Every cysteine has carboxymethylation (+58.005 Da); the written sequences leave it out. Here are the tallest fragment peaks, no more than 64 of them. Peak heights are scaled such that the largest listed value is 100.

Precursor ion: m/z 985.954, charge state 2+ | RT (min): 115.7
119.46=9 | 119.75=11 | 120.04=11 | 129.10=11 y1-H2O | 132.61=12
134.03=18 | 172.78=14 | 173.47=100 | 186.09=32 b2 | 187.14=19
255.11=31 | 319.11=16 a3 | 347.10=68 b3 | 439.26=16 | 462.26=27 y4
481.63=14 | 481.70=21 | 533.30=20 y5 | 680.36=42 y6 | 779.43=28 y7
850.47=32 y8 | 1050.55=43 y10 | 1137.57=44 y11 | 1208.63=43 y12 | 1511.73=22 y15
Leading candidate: ANCIDSTASAEAVFASEVK (confidence 99%)
Mods: only the fixed ones; Formula: C82H131N21O33S; Cleavages seen: 11 of 18; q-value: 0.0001; From protein: rRNA 2'-O-methyltransferase fibrillarin (FBL, P22087); Stretches of unproven order: A1-N2, D5-T7, A10-E11, S16-K19

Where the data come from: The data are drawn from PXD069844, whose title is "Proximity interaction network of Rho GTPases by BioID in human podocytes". Material from Homo sapiens was analysed. Conditions of this sample: material: immortalized podocytes, streptavidin pulldown; treatment: BioID bait Cdc42; genotype: wild type. Proteins were digested with trypsin. Mass spectrometer: Orbitrap Fusion.